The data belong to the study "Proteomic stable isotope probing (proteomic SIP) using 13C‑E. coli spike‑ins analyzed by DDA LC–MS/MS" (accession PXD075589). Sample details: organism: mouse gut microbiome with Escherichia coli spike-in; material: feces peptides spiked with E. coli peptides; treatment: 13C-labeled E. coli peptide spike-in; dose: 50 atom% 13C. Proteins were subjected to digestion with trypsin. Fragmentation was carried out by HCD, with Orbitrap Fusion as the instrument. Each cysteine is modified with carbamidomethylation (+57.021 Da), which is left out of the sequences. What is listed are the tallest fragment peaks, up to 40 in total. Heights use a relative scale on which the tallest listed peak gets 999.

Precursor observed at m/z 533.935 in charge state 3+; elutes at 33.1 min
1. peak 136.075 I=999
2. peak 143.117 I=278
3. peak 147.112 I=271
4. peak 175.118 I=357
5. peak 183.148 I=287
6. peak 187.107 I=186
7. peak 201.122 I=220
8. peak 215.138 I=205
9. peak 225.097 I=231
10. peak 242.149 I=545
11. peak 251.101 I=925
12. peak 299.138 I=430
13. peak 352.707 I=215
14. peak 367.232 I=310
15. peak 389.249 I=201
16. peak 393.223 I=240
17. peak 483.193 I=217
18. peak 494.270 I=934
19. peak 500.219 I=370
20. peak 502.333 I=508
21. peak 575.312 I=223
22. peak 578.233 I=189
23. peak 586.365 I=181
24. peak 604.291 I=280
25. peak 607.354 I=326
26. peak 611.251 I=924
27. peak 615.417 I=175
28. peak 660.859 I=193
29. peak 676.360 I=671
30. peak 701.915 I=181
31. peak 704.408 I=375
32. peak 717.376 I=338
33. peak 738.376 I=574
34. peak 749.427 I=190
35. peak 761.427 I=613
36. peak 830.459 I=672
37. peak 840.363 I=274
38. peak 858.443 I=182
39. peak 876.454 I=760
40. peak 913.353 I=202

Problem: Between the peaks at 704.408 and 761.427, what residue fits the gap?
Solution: The gap equals 57.019 and corresponds to glycine (G), which has a residue mass of 57.021.

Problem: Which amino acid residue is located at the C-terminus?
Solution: Arginine, i.e. R.

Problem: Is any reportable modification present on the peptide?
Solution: No, there is none to report.

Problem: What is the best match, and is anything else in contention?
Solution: SHSGNQLDGPITAFR
Match probability: 99%

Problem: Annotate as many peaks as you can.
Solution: 175.118 is y1; 393.223 is y3; 494.270 is y4; 607.354 is y5; 704.408 is y6; 352.707 is y6^2+; 761.427 is y7; 876.454 is y8; 225.097 is b2; 483.193 is b5; 611.251 is b6; 604.291 is b12^2+; 858.443 is y8-H2O

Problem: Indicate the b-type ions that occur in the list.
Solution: b2, b5, b6 and b12.

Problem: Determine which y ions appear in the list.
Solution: y1, y3, y4, y5, y6, y7 and y8.